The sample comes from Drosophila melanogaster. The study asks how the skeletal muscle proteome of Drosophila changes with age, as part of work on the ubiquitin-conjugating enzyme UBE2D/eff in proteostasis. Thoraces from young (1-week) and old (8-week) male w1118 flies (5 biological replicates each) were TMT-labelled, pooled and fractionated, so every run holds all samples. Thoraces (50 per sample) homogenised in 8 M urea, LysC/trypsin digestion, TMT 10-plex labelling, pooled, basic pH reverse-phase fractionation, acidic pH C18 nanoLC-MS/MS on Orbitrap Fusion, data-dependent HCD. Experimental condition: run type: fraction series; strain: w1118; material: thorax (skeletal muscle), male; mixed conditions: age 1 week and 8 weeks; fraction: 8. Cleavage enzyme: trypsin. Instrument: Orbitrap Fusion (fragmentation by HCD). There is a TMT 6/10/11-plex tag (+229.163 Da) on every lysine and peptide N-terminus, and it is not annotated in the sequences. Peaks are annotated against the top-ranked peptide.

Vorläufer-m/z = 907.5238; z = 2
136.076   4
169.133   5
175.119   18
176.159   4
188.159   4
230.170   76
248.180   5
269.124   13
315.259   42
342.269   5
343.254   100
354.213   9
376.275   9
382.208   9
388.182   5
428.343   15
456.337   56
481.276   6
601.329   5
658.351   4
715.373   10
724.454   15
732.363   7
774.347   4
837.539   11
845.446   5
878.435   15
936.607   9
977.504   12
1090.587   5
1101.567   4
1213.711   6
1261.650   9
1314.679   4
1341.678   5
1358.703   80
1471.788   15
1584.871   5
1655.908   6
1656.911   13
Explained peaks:
ion	m/z
y1 +R	175.119
y5	601.329
y6 +G	658.351
y7 +G	715.373
y8 +Y	878.435
y9 +V	977.504
y10 +I	1090.587
y12 +GN	1261.650
y13 +P	1358.703
y14 +L	1471.788
b1 +L	343.254
b2 +L	456.337
b5 +PGN	724.454
b6 +I	837.539
b7 +V	936.607
b10 +YGG	1213.711
y3-NH3	388.182
y13-NH3	1341.678
a1	315.259
a2	428.343
int(PGN)	269.124
int(LPGN)	382.208
int(PGNIV)	481.276
immonium Y	136.076
cleaved tag	230.170
Plausible peptides:
#1 LLPGNIVYGGPVTER: confident, 99%
Formula: C80[13C]4H137N20[15N]O23 | Monoisotopic mass: 1813.0301 Da | Precursor error: +1.6 ppm | Share of listed intensity explained: 86% | Backbone bonds with an ion: 10 of 14 | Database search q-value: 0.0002 | From protein: Luciferin 4-monooxygenase (Dmel\CG6178, Q9VCC6) | Position in protein: 5-19 | Measured neutral mass: 1813.033 Da